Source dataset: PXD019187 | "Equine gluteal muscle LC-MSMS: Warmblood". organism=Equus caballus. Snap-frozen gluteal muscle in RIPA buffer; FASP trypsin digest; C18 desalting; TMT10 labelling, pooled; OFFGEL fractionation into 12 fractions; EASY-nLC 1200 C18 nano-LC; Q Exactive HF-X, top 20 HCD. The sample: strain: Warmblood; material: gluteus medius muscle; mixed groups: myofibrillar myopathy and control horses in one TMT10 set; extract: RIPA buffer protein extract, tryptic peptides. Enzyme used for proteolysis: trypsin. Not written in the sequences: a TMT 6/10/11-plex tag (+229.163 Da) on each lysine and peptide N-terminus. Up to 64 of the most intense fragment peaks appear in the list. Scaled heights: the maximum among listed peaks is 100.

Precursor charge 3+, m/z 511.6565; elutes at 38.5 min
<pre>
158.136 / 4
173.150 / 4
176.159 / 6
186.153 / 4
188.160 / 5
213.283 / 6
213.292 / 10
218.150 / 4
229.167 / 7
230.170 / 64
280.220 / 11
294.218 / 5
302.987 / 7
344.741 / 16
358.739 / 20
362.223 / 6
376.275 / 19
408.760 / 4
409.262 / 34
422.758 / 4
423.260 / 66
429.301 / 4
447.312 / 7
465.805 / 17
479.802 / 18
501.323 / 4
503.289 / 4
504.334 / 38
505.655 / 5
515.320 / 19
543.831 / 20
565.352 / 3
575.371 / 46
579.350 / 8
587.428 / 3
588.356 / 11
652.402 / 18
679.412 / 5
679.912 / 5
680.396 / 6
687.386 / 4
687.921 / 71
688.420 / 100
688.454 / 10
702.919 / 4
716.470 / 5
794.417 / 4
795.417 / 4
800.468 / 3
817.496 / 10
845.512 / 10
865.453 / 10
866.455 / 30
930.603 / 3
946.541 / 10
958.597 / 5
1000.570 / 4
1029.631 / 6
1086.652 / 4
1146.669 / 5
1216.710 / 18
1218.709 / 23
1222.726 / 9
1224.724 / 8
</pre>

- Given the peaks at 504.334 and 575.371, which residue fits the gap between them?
  A difference of 71.037 is observed; it matches alanine (A), residue mass 71.037.

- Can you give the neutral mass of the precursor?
  Subtract 1.00728 from the m/z and multiply the result by 3: 1531.948 Da.

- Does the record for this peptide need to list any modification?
  Nope.

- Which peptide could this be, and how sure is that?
  KEEIAGAK, very strong

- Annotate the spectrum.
  * 230.170 = tag ion
* 294.218 = b1++
* 358.739 = b2++
* 376.275 = y1
* 423.260 = b3++
* 429.301 = y2-H2O
* 447.312 = y2
* 479.802 = b4++
* 504.334 = y3
* 505.655 = precursor-H2O+++
* 515.320 = b5++
* 543.831 = b6++
* 575.371 = y4
* 579.350 = b7++
* 587.428 = b1
* 688.454 = y5
* 716.470 = b2
* 800.468 = y6-NH3
* 817.496 = y6
* 845.512 = b3
* 930.603 = a4
* 946.541 = y7
* 958.597 = b4
* 1029.631 = b5
* 1086.652 = b6

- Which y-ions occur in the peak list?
  y1, y2, y3, y4, y5, y6 and y7.

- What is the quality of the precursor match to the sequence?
  The computed m/z is 511.6587; the error is therefore -4.3 ppm.

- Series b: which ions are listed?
  b1, b2, b3, b4, b5, b6 and b7.